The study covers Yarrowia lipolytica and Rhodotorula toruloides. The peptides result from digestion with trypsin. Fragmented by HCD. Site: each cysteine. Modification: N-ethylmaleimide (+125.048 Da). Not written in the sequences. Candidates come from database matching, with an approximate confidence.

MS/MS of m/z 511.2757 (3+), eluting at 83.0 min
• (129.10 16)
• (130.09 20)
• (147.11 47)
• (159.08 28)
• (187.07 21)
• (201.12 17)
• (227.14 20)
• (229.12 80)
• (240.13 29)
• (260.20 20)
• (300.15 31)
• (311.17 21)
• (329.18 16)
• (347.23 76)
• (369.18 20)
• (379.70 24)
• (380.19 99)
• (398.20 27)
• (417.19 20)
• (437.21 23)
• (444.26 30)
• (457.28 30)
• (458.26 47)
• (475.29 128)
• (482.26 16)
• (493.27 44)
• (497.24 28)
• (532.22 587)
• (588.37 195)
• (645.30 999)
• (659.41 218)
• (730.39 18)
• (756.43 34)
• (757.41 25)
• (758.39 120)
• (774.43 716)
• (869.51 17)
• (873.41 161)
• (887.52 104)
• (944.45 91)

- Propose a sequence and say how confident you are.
  REMDILDALQSIK, 99%

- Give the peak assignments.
  129.10 (y1-H2O), 130.09 (y1-NH3), 147.11 (y1), 159.08 (internal-DA-CO), 187.07 (internal-DA), 201.12 (internal-SI), 229.12 (internal-DI), 260.20 (y2), 300.15 (internal-LDA), 311.17 (internal-LQS-H2O), 329.18 (internal-LQS), 347.23 (y3), 379.70 (b6++), 417.19 (b3), 437.21 (b7++), 444.26 (y8++), 457.28 (y4-H2O), 458.26 (y4-NH3), 475.29 (y4), 532.22 (b4), 588.37 (y5), 645.30 (b5), 659.41 (y6), 730.39 (a6), 756.43 (y7-H2O), 757.41 (y7-NH3), 758.39 (b6), 774.43 (y7), 869.51 (y8-H2O), 873.41 (b7), 887.52 (y8), 944.45 (b8)

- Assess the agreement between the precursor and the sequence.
  Taking 511.2765 as the calculated m/z, the error equals -1.5 ppm.

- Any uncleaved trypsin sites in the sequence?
  Yes, 1: after R1.

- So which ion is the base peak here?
  The signal at m/z 645.30 is annotated b5: the first 5 residues (REMDI), charge 1+.

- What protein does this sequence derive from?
  Splicing factor YJU2 (RHTO0S_08e02322g, A0A061B214, Rhodotorula toruloides), residues 146 to 158 (shared; other genes: 2).